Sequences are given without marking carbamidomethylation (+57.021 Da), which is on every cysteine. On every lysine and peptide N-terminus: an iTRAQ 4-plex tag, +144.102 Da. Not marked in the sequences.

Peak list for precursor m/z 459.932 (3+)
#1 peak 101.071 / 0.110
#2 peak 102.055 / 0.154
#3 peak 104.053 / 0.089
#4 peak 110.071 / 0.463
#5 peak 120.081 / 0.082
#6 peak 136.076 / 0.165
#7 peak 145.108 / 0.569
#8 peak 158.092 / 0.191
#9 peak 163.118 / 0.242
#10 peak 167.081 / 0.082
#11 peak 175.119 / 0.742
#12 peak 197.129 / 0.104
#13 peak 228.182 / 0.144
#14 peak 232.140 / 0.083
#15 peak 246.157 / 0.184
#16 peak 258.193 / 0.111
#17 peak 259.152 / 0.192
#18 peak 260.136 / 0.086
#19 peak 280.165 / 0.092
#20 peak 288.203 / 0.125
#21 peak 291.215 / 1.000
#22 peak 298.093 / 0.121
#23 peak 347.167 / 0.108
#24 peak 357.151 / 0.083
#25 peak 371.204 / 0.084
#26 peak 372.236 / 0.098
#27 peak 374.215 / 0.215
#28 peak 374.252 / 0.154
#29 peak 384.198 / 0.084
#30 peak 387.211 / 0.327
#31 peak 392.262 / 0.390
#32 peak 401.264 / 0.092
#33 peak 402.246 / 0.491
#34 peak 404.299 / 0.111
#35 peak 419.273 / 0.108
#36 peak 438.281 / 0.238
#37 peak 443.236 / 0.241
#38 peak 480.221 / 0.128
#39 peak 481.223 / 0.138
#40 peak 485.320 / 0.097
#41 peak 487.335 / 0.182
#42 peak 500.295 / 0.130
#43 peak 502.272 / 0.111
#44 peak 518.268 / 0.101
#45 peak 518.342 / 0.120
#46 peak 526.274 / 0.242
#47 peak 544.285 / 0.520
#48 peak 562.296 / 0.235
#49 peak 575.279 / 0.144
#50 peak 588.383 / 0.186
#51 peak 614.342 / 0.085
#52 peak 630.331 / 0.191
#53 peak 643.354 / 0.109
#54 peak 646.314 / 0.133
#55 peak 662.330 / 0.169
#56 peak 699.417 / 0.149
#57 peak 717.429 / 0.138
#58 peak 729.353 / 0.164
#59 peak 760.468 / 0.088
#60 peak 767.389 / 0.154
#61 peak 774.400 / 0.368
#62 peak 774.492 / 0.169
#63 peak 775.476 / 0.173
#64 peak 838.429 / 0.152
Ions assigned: y1 = 291.22, y2 = 419.27, y3 = 518.34, b4 = 575.28, b5 = 646.31, y2-H2O = 401.26, y2-NH3 = 402.25, b6-H2O = 729.35, imm. Q = 101.07, imm. E = 102.06, tag ion = 145.11
Proposed peptide: AETEATLVQK (99%)
Formula: C54[13C]6H104N14[15N]2O20 | Share of listed intensity explained: 25% | Backbone bonds with an ion: 5 of 9 | Neutral mass: 1376.774 Da

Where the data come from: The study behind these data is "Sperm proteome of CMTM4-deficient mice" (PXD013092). Derived from Mus musculus. The sample: material: sperm; itraq mix: Cmtm4 knockout and wild type. The proteins had been digested by trypsin. The data come from Q Exactive.